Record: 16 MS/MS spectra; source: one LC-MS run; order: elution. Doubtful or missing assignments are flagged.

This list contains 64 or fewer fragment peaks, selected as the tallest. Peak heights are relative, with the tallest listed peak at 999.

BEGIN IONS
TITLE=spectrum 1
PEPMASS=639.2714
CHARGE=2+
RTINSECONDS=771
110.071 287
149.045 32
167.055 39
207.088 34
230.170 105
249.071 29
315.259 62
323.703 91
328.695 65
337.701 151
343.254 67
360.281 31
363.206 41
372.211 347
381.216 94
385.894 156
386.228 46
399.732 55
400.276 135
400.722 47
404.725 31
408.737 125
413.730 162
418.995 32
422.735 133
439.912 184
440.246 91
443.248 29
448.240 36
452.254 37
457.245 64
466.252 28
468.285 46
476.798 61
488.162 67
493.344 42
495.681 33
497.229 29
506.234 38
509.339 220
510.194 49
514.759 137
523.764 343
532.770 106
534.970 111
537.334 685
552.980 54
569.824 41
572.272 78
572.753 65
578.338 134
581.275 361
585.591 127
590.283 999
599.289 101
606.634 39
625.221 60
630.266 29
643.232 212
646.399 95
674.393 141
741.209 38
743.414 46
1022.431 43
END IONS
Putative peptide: (tmt)-IGHHS(ph)TSDD
Reliability: 75%
Competing matches: (tmt)-IGHHST(ph)SDD (20%)
Too few site-determining ions to place the modification firmly.
Species: Mus musculus
Assigned peaks under the best match: 110.071 = Imm-H, 230.170 = cleaved tag, 249.071 = y2, 315.259 = a1, 328.695 = b4-H2O 2+, 337.701 = b4 2+, 343.254 = b1, 372.211 = b5-H3PO4 2+, 400.276 = b2, 422.735 = b6-H3PO4 2+, 466.252 = b7-H3PO4 2+, 506.234 = b7-H2O 2+, 509.339 = a3, 523.764 = b8-H3PO4 2+, 537.334 = b3, 572.753 = b8 2+, 590.283 = precursor-H3PO4 2+, 630.266 = precursor-H2O 2+, 643.232 = y6-H3PO4, 646.399 = a4, 674.393 = b4, 741.209 = y6, 743.414 = b5-H3PO4

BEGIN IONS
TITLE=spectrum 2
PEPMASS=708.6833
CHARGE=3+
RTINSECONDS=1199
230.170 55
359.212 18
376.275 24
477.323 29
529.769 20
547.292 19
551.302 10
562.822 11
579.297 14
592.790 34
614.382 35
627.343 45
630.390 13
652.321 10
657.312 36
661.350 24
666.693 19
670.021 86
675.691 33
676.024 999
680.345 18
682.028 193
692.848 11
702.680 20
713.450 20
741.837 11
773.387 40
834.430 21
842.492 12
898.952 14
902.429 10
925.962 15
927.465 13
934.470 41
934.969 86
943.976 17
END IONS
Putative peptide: (tmt)-ETSPEQ(deam)RGS(ph)EVHTK(tmt)
Reliability: 90%
Competing matches: none
Backbone bonds with an ion: 10 of 13
Species: Mus musculus
Assigned peaks: 230.170 = cleaved tag, 359.212 = b1, 376.275 = y1, 477.323 = y2, 529.769 = b7 2+, 547.292 = b3, 562.822 = y8-H3PO4 2+, 592.790 = b9-H3PO4 2+, 614.382 = y3, 627.343 = y9-H3PO4 2+, 657.312 = b10-H3PO4 2+, 676.024 = precursor-H3PO4 3+, 702.680 = precursor-H2O 3+, 713.450 = y4, 773.387 = b5, 834.430 = y13-H3PO4 2+, 842.492 = y5, 902.429 = b6

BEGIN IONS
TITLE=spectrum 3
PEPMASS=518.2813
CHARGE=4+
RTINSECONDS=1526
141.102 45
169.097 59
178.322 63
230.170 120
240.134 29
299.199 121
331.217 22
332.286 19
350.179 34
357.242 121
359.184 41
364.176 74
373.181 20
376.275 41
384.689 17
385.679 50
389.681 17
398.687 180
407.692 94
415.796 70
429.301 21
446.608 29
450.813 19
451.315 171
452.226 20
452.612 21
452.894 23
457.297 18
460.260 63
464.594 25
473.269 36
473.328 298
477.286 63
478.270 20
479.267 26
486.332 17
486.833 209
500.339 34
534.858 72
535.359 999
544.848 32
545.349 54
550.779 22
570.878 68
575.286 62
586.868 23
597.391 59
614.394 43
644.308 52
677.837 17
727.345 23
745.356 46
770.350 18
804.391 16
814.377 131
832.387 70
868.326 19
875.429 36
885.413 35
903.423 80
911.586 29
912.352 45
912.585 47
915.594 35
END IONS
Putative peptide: (tmt)-TEN(deam)S(ph)TSAPAAK(tmt)PK(tmt)
Reliability: 90%
Competing matches: none
Backbone bonds with an ion: 11 of 12
Assigned peaks: 141.102 = internal AP-CO, 169.097 = internal AP, 230.170 = cleaved tag, 240.134 = internal APA, 331.217 = b1, 357.242 = y6 3+, 376.275 = y1, 415.796 = y3 2+, 429.301 = internal AK(tmt), 451.315 = y4 2+, 460.260 = b2, 473.328 = y2, 486.833 = y5 2+, 500.339 = internal AAK(tmt), 535.359 = y6 2+, 570.878 = y7 2+, 575.286 = b3, 597.391 = internal PAAK(tmt), 614.394 = y8 2+, 644.308 = b4-H3PO4, 745.356 = b5-H3PO4, 832.387 = b6-H3PO4, 903.423 = b7-H3PO4, 912.352 = b6-H2O

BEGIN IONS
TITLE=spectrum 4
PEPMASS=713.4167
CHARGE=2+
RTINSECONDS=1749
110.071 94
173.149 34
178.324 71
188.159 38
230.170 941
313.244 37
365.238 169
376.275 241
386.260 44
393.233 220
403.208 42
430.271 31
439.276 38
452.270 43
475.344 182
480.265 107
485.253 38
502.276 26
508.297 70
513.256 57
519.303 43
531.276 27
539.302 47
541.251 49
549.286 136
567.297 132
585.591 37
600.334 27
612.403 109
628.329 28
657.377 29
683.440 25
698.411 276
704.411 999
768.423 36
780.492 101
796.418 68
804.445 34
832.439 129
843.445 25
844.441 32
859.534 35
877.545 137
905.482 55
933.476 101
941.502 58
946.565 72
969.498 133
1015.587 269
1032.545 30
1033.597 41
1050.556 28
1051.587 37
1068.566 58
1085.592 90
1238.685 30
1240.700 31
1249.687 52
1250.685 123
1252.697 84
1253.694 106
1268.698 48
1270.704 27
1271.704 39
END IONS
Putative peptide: (tmt)-YSS(-h2o)PPAHVK(tmt)
Reliability: 90%
Competing matches: none
Backbone bonds with an ion: 8 of 8
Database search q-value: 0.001
Species: Mus musculus
Assigned peaks: 110.071 = Imm-H, 230.170 = cleaved tag, 365.238 = a1, 376.275 = y1, 393.233 = b1, 403.208 = internal PPAH, 439.276 = y6 2+, 452.270 = a2, 475.344 = y2, 480.265 = b2, 502.276 = internal PPAHV, 508.297 = y8-H2O 2+, 531.276 = b3-H2O, 549.286 = b3, 612.403 = y3, 628.329 = b4-H2O, 683.440 = y4, 704.411 = precursor-H2O 2+, 780.492 = y5, 796.418 = b6-H2O, 877.545 = y6, 933.476 = b7-H2O, 946.565 = y7, 1015.587 = y8-H2O, 1032.545 = b8-H2O, 1033.597 = y8, 1050.556 = b8

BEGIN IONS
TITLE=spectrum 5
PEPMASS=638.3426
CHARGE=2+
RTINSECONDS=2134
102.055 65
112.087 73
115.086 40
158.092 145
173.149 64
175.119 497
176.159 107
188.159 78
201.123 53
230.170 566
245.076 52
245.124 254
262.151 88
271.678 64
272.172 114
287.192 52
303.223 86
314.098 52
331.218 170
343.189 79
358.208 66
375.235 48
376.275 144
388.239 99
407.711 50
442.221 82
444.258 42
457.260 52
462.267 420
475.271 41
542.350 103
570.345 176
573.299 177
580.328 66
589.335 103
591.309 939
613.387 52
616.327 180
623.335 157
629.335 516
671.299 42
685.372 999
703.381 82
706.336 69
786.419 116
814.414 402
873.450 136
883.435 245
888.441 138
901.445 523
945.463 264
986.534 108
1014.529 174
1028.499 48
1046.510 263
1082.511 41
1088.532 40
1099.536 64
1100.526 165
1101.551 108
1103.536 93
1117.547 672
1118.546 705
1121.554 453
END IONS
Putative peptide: (tmt)-TGS(-h2o)LDESLSR
Reliability: 65%
Competing matches: (tmt)-TGSLD(-h2o)ESLSR (15%)
Too few site-determining ions to place the modification firmly.
Assigned peaks under the best match: 102.055 = Imm-E, 112.087 = Imm-R-NH3, 158.092 = y1-NH3, 175.119 = y1, 201.123 = internal SL, 230.170 = cleaved tag, 245.076 = internal DE, 245.124 = y2-NH3, 262.151 = y2, 303.223 = a1, 331.218 = b1, 358.208 = y3-NH3, 375.235 = y3, 388.239 = b2, 444.258 = y4-H2O, 457.260 = b3, 462.267 = y4, 542.350 = a4, 570.345 = b4, 573.299 = y5-H2O, 591.309 = y5, 629.335 = precursor-H2O 2+, 685.372 = b5, 706.336 = y6, 786.419 = a6, 814.414 = b6, 873.450 = a7, 883.435 = b7-H2O, 888.441 = y8, 901.445 = b7, 945.463 = y9, 986.534 = a8, 1014.529 = b8, 1101.551 = b9

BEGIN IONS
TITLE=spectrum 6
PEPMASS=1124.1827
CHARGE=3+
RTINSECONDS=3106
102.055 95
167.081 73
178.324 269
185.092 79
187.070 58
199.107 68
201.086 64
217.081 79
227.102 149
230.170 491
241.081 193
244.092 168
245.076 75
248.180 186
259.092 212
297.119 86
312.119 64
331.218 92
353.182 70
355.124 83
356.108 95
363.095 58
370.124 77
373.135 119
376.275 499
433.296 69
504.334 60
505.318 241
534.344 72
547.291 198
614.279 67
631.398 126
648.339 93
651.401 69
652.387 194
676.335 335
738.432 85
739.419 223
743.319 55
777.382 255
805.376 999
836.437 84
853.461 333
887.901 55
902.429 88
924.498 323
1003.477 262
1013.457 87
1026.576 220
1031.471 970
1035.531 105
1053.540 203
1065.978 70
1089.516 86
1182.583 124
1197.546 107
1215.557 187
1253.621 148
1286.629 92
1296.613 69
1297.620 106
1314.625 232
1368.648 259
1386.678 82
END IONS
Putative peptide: (tmt)-TSEEEPEPSVSENEEVDAEEANSFQ(deam)K(tmt) as its M+1 isotope
Reliability: 85%
Competing matches: (tmt)-TSEEEPEPSVSENEEVDAEEAN(deam)SFQK(tmt) as its M+1 isotope (5%)
Backbone bonds with an ion: 18 of 25
Species: Mus musculus
Assigned peaks under the best match: 102.055 = Imm-E, 167.081 = internal PS-H2O, 185.092 = internal PS, 187.070 = internal DA, 199.107 = internal EP-CO, 201.086 = internal AE, 217.081 = internal SE, 227.102 = internal EP, 230.170 = cleaved tag, 241.081 = internal EE-H2O, 244.092 = internal EN, 259.092 = internal EE, 331.218 = b1, 355.124 = internal ENE-H2O, 373.135 = internal ENE, 376.275 = y1, 505.318 = y2, 547.291 = b3, 614.279 = internal PSVSEN, 648.339 = a4, 652.387 = y3, 676.335 = b4, 739.419 = y4, 777.382 = a5, 805.376 = b5, 836.437 = y5-NH3, 853.461 = y5, 902.429 = b6, 924.498 = y6, 1003.477 = a7, 1013.457 = b7-H2O, 1031.471 = b7, 1035.531 = y7-H2O, 1053.540 = y7, 1182.583 = y8, 1197.546 = b9-H2O, 1215.557 = b9, 1253.621 = y9, 1286.629 = a10, 1296.613 = b10-H2O, 1297.620 = b10-H2O isotope, 1314.625 = b10, 1368.648 = y10

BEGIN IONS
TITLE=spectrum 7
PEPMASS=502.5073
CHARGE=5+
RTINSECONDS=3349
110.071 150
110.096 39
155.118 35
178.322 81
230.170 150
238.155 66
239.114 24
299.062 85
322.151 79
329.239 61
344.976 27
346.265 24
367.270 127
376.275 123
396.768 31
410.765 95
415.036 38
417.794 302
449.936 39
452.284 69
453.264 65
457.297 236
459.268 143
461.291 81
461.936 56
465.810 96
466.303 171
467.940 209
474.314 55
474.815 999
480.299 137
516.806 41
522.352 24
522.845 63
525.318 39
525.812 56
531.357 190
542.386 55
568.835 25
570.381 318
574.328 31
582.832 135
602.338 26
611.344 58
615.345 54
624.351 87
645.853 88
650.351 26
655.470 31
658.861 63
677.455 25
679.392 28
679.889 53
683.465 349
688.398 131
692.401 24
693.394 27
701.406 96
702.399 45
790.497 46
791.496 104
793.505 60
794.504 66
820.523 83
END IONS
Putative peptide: (tmt)-VQLLHTQ(-nh3)NTSLINTK(tmt)K(tmt)
Reliability: 30%
Competing matches: (tmt)-VQLLHTQN(-nh3)TSLINTK(tmt)K(tmt) (30%); (tmt)-VQLLHTQNTSLIN(-nh3)TK(tmt)K(tmt) (10%)
Too few site-determining ions to place the modification firmly.
Assigned peaks under the best match: 110.071 = Imm-H, 230.170 = cleaved tag, 239.114 = internal HT, 329.239 = b1, 367.270 = y2 2+, 376.275 = y1, 410.765 = b5 2+, 417.794 = y3 2+, 452.284 = b6-H2O 2+, 457.297 = b2, 461.291 = b6 2+, 465.810 = y4-H2O 2+, 466.303 = y4-NH3 2+, 474.815 = y4 2+, 516.806 = b7 2+, 522.352 = y5-H2O 2+, 522.845 = y5-NH3 2+, 531.357 = y5 2+, 542.386 = a3, 570.381 = b3, 615.345 = b9-H2O 2+, 624.351 = b9 2+, 655.470 = a4, 658.861 = b10-H2O 2+, 683.465 = b4, 820.523 = b5

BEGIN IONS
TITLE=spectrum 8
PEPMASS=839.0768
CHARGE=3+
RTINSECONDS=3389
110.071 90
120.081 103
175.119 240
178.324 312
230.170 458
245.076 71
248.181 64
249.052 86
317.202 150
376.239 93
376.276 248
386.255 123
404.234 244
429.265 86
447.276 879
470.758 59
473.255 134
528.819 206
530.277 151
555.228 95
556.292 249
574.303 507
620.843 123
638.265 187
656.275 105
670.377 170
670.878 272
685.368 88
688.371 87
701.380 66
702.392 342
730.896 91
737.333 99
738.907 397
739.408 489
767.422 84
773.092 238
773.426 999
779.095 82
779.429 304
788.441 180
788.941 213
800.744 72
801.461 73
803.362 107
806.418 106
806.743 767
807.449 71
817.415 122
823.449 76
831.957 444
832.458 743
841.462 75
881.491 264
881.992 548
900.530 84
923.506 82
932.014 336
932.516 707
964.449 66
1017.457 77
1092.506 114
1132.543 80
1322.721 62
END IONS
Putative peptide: (tmt)-SSC(mmts)TVSVHVS(ph)DRVVPPSFVR as its M+2 isotope
Reliability: 90%
Competing matches: none
Backbone bonds with an ion: 7 of 19
Species: Mus musculus
Assigned peaks: 110.071 = Imm-H, 120.081 = Imm-F, 175.119 = y1, 230.170 = cleaved tag, 317.202 = b1, 376.239 = a2, 404.234 = b2, 528.819 = y9 2+, 620.843 = y11-H3PO4 2+, 670.377 = y12-H3PO4 2+, 670.878 = y12-H3PO4 2+ isotope, 685.368 = y6-NH3, 702.392 = y6, 738.907 = y13-H3PO4 2+, 739.408 = y13-H3PO4 2+ isotope, 788.441 = y14-H3PO4 2+, 788.941 = y14-H3PO4 2+ isotope, 801.461 = y7, 831.957 = y15-H3PO4 2+, 832.458 = y15-H3PO4 2+ isotope, 881.491 = y16-H3PO4 2+, 881.992 = y16-H3PO4 2+ isotope, 900.530 = y8, 932.014 = y17-H3PO4 2+, 932.516 = y17-H3PO4 2+ isotope

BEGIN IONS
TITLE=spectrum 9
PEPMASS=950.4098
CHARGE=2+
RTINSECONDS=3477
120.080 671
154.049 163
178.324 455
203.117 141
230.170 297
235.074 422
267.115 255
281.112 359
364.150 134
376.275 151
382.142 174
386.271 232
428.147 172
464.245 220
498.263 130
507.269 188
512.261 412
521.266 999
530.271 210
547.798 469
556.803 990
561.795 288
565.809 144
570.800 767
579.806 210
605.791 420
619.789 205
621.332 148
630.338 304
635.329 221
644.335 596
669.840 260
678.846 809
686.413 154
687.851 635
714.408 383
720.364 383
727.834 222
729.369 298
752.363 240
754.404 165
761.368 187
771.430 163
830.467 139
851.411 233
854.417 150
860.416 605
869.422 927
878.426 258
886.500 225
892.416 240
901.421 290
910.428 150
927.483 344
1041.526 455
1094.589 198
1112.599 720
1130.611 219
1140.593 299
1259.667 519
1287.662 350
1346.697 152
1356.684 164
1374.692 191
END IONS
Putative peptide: (tmt)-RAGAEGSS(ph)NVFSM(ox)FD
Reliability: 70%
Competing matches: (tmt)-RAGAEGS(ph)SNVFSM(ox)FD (30%)
Too few site-determining ions to place the modification firmly.
Species: Mus musculus
Assigned peaks under the best match: 120.080 = Imm-F, 230.170 = cleaved tag, 281.112 = y2, 364.150 = y3-CH4SO, 382.142 = internal FSM(ox), 386.271 = b1, 428.147 = y3, 464.245 = b8-H3PO4 2+, 521.266 = b9-H3PO4 2+, 570.800 = b10-H3PO4 2+, 619.789 = b10 2+, 644.335 = b11-H3PO4 2+, 686.413 = a5, 687.851 = b12-H3PO4 2+, 714.408 = b5, 727.834 = b12-H2O 2+, 754.404 = b6-NH3, 761.368 = b13-H3PO4 2+, 771.430 = b6, 901.421 = precursor-H3PO4 2+, 927.483 = b8-H3PO4, 1041.526 = b9-H3PO4, 1140.593 = b10-H3PO4, 1287.662 = b11-H3PO4, 1374.692 = b12-H3PO4

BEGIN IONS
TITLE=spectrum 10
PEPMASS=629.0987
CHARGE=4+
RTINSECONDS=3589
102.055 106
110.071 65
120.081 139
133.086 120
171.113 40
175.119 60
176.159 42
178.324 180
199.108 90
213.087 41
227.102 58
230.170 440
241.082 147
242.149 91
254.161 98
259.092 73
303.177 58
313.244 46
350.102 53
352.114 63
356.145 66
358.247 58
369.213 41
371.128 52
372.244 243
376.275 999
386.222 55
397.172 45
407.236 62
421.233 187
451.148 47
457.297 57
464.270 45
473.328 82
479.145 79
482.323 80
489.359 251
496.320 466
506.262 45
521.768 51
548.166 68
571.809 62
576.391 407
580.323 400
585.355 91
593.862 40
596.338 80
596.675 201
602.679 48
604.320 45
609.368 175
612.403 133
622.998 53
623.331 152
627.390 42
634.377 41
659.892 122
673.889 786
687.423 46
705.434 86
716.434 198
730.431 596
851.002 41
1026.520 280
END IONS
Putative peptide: (tmt)-YAGLK(tmt)PEELPTC(mmts)ESLK(tmt) as its M+2 isotope
Reliability: 99%
Competing matches: none
Backbone bonds with an ion: 10 of 15
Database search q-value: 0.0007
Species: Mus musculus
Assigned peaks: 102.055 = Imm-E, 171.113 = internal GL, 199.108 = internal PT, 227.102 = internal PE, 230.170 = cleaved tag, 241.082 = internal EE-H2O, 242.149 = internal AGL, 259.092 = internal EE, 356.145 = internal PEE, 376.275 = y1, 464.270 = b2, 489.359 = y2, 496.320 = b5 2+, 576.391 = y3, 609.368 = b7 2+, 634.377 = b4, 673.889 = b8 2+, 687.423 = y4-H2O, 705.434 = y4, 730.431 = b9 2+

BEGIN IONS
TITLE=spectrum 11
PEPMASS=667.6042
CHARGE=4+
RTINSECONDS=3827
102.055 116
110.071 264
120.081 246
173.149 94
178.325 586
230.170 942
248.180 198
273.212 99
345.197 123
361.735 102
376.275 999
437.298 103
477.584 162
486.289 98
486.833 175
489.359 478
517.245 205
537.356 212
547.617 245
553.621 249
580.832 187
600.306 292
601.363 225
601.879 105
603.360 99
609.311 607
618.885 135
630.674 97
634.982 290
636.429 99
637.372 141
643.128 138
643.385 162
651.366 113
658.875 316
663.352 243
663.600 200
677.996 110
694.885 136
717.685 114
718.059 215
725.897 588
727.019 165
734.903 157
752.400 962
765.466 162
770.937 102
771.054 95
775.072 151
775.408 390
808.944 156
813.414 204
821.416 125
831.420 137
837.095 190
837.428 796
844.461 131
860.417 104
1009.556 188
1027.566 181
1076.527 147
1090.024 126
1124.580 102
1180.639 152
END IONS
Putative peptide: (tmt)-DGDK(tmt)NNDGRIDFD(-h2o)EFLK(tmt)
Reliability: 40%
Competing matches: (tmt)-DGDK(tmt)NNDGRID(-h2o)FDEFLK(tmt) (40%); (tmt)-DGDK(tmt)NND(-h2o)GRIDFDEFLK(tmt) (5%)
Too few site-determining ions to place the modification firmly.
Species: Mus musculus
Assigned peaks under the best match: 102.055 = Imm-E, 120.081 = Imm-F, 230.170 = cleaved tag, 345.197 = b1, 376.275 = y1, 477.584 = b9 3+, 489.359 = y2, 517.245 = b3, 553.621 = b11 3+, 600.306 = b7-H2O 2+, 609.311 = b7 2+, 634.982 = b13 3+, 636.429 = y3, 663.352 = precursor-NH3 4+, 663.600 = precursor-NH3 4+ isotope, 677.996 = b14 3+, 725.897 = y10 2+, 727.019 = b15 3+, 765.466 = y4, 775.072 = y16 3+, 775.408 = y16 3+ isotope, 821.416 = b11-NH3 2+, 831.420 = y12-H2O 2+, 1009.556 = y6, 1090.024 = b15 2+, 1124.580 = y7

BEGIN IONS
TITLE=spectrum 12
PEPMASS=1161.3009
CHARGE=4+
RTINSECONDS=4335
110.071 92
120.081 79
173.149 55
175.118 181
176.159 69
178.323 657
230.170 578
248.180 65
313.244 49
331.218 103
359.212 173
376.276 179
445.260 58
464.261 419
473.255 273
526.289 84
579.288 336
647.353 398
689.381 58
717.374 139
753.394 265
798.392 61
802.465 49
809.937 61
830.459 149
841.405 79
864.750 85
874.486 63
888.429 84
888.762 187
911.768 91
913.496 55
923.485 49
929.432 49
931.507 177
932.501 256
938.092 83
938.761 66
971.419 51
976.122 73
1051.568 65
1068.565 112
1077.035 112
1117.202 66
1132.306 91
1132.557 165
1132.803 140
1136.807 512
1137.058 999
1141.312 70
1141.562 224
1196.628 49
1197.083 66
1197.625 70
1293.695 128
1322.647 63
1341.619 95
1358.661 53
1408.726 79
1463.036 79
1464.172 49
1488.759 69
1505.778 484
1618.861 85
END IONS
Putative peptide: (tmt)-ENPFLTHQHGK(tmt)DS(ph)ESEDEAAC(mmts)LLPDLEK(tmt)DDFAAR as its M+1 isotope
Reliability: 50%
Competing matches: (tmt)-ENPFLTHQHGK(tmt)DSES(ph)EDEAAC(mmts)LLPDLEK(tmt)DDFAAR as its M+1 isotope (40%)
Too few site-determining ions to place the modification firmly.
Species: Mus musculus
Assigned peaks under the best match: 110.071 = Imm-H, 120.081 = Imm-F, 175.118 = y1, 230.170 = cleaved tag, 331.218 = a1, 359.212 = b1, 445.260 = a2, 464.261 = y4, 473.255 = b2, 526.289 = y7 2+, 579.288 = y5, 647.353 = y9 2+, 689.381 = a4, 717.374 = b4, 753.394 = y11 2+, 802.465 = a5, 809.937 = y12 2+, 830.459 = b5, 874.486 = b11 2+, 913.496 = b6-H2O, 923.485 = b12-NH3 2+, 931.507 = b6, 1051.568 = y7, 1068.565 = b7, 1196.628 = b8, 1197.625 = b8 isotope, 1293.695 = y9, 1408.726 = y10, 1488.759 = y11-NH3, 1505.778 = y11, 1618.861 = y12

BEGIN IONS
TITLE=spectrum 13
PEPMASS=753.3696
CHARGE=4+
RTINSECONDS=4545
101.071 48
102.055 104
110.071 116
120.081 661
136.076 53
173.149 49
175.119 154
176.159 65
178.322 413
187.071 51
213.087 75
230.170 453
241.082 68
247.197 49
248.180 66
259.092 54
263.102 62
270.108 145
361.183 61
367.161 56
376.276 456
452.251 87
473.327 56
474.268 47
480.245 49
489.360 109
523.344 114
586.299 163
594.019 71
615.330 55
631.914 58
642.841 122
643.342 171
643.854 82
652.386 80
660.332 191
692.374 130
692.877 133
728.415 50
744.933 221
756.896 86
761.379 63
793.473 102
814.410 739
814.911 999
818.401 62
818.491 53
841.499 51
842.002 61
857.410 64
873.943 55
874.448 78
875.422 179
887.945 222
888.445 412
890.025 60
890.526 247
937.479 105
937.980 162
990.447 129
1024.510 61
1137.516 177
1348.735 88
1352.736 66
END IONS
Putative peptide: (tmt)-AQALDRDGN(deam)LVEDFVFDGGTGEIADR
Reliability: 90%
Competing matches: none
Backbone bonds with an ion: 16 of 25
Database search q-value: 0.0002
Species: Mus musculus
Assigned peaks: 101.071 = Imm-Q, 102.055 = Imm-E, 120.081 = Imm-F, 175.119 = y1, 230.170 = cleaved tag, 361.183 = y3, 474.268 = y4, 586.299 = b9 2+, 642.841 = b10 2+, 643.342 = b10 2+ isotope, 660.332 = y6, 692.374 = b11 2+, 692.877 = b11 2+ isotope, 728.415 = b5, 756.896 = b12 2+, 761.379 = y7, 814.410 = b13 2+, 814.911 = b13 2+ isotope, 818.401 = y8, 857.410 = y9-H2O, 875.422 = y9, 887.945 = b14 2+, 888.445 = b14 2+ isotope, 937.479 = b15 2+, 937.980 = b15 2+ isotope, 990.447 = y10, 1137.516 = y11

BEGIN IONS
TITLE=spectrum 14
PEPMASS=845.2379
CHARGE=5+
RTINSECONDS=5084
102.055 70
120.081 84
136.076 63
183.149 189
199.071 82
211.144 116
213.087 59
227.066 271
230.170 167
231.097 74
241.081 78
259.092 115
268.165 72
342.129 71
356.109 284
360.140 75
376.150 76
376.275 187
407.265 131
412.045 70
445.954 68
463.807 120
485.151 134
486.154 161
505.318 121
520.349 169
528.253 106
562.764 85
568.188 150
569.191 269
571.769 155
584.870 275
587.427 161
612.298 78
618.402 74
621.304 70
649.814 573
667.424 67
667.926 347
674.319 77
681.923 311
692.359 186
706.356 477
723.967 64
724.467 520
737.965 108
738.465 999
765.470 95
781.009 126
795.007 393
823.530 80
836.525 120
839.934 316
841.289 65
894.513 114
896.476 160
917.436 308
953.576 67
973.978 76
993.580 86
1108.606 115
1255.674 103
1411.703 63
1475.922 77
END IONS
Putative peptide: (tmt)-GEEEPFHSVGLPIGLPLS(ph)SVIPYTHFDVQ(deam)FLEK(tmt) as its M+1 isotope
Reliability: 90%
Competing matches: none
Backbone bonds with an ion: 16 of 32
Species: Mus musculus
Assigned peaks: 102.055 = Imm-E, 120.081 = Imm-F, 136.076 = Imm-Y, 230.170 = cleaved tag, 268.165 = internal GLP, 376.275 = y1, 505.318 = y2, 528.253 = b7 2+, 562.764 = b8-H2O 2+, 571.769 = b8 2+, 612.298 = b9-H2O 2+, 618.402 = y3, 621.304 = b9 2+, 649.814 = b10 2+, 674.319 = b4, 706.356 = b11 2+, 765.470 = y4, 839.934 = b14 2+, 894.513 = y5, 896.476 = b15 2+, 993.580 = y6, 1108.606 = y7, 1255.674 = y8, 1411.703 = b11

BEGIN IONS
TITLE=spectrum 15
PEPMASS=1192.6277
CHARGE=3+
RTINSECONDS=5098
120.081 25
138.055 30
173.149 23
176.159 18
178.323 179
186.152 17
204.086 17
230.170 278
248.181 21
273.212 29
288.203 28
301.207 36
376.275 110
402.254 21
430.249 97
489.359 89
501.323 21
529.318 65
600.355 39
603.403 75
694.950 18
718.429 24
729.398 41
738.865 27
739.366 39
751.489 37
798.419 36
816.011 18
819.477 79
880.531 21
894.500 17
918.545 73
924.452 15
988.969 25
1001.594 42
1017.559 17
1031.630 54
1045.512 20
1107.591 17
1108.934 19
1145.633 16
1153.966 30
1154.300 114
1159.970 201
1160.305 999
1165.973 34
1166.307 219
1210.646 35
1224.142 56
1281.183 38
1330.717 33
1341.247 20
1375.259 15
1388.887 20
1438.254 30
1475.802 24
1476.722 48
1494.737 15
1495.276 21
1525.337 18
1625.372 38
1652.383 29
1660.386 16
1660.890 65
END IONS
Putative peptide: (tmt)-AEVAES(ph)K(tmt)C(mmts)GDLEEELK(tmt)IVTNNLK(tmt) as its M+1 isotope
Reliability: 60%
Competing matches: (tmt)-AEVAESK(tmt)C(mmts)GDLEEELK(tmt)IVT(ph)N(deam)NLK(tmt) (40%)
Species: Mus musculus
Assigned peaks under the best match: 230.170 = cleaved tag, 273.212 = a1, 301.207 = b1, 376.275 = y1, 402.254 = a2, 430.249 = b2, 489.359 = y2, 501.323 = a3, 529.318 = b3, 600.355 = b4, 603.403 = y3, 729.398 = b5, 738.865 = b10-H3PO4 2+, 739.366 = b10-H3PO4 2+ isotope, 798.419 = b6-H3PO4, 924.452 = b13-H3PO4 2+, 988.969 = b14-H3PO4 2+, 1045.512 = b15-H3PO4 2+, 1224.142 = b16-H3PO4 2+, 1476.722 = b10-H3PO4

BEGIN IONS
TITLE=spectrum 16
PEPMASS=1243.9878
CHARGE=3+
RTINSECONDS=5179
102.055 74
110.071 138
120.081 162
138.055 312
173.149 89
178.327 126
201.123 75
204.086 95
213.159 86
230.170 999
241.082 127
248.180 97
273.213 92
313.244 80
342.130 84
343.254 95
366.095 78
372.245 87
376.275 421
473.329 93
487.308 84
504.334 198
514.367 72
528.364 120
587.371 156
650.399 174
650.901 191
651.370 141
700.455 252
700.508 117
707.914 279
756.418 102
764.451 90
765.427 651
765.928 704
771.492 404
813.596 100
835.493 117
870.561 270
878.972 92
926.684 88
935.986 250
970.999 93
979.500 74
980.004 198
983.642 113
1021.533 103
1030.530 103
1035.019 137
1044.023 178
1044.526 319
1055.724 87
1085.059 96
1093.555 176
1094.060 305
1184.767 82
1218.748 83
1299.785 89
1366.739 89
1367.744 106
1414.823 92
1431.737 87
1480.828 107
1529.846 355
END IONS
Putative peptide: (tmt)-LK(tmt)LLEEDDDPEDSEVIC(mmts)SFLVALM(ox)QK(tmt) as its M+1 isotope
Reliability: 99%
Competing matches: none
Backbone bonds with an ion: 18 of 25
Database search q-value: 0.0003
Species: Mus musculus
Assigned peaks: 102.055 = Imm-E, 120.081 = Imm-F, 213.159 = internal VI, 230.170 = cleaved tag, 342.130 = internal DPE, 343.254 = b1, 376.275 = y1, 487.308 = y2-NH3, 504.334 = y2, 528.364 = b5 2+, 587.371 = y3-CH4SO, 650.399 = b7 2+, 650.901 = b7 2+ isotope, 651.370 = y3, 700.455 = y4-CH4SO, 700.508 = b2, 707.914 = b8 2+, 756.418 = b9-H2O 2+, 764.451 = y4, 765.427 = b9 2+, 765.928 = b9 2+ isotope, 771.492 = y5-CH4SO, 813.596 = b3, 835.493 = y5, 870.561 = y6-CH4SO, 926.684 = b4, 935.986 = b12 2+, 970.999 = b13-NH3 2+, 979.500 = b13 2+, 980.004 = b13 2+ isotope, 983.642 = y7-CH4SO, 1035.019 = b14-H2O 2+, 1044.023 = b14 2+, 1044.526 = b14 2+ isotope, 1055.724 = b5, 1093.555 = b15 2+, 1094.060 = b15 2+ isotope, 1184.767 = b6, 1299.785 = b7, 1366.739 = y10-CH4SO, 1367.744 = y10-CH4SO isotope, 1414.823 = b8, 1529.846 = b9

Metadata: The sample material stems from Mus musculus. The sample was digested using trypsin. The spectra were recorded on Orbitrap Fusion Lumos.